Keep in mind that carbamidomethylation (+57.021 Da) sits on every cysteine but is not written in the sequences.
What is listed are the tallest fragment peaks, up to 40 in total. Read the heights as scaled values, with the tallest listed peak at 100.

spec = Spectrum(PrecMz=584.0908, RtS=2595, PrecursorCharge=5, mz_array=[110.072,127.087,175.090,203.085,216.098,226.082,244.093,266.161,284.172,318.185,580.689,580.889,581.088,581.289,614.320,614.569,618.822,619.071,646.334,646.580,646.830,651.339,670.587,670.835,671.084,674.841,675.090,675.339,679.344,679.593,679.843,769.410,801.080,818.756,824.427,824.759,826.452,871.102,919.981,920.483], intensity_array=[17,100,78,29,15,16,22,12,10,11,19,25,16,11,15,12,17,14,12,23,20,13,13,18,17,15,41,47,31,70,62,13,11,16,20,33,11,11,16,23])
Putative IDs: {"AMNEASHSHLGMLVFREEIETHLHK": "probable"}
Chemical formula: C126H198N38O38S2
Theoretical neutral mass: 2915.4171 Da
Bond coverage: 6 of 24
Protein match: Chondroitin sulfate N-acetylgalactosaminyltransferase 2 (CSGALNACT2, Q8N6G5)
Species: Homo sapiens
Neutral mass: 2915.418 Da
Order not fixed by the main ion series: A1-M2, N3-E4, A5-L10, G11-L13, V14-E20, T21-L23, H24-K25
Peak assignments: 110.072 is H immonium, 175.090 is a2, 203.085 is b2, 266.161 is y2-H2O, 284.172 is y2, 318.185 is y5(2+), 580.689 is parent-NH3(5+), 580.889 is parent-NH3(5+) M+1, 581.088 is parent-NH3(5+) M+2, 581.289 is parent-NH3(5+) M+3, 769.410 is y12(2+), 824.427 is y21(3+), 824.759 is y21(3+) M+1, 919.981 is y15(2+), 920.483 is y15(2+) M+1

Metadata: Source organism: Homo sapiens. Peptides were generated by digestion with trypsin. Frag. method: HCD.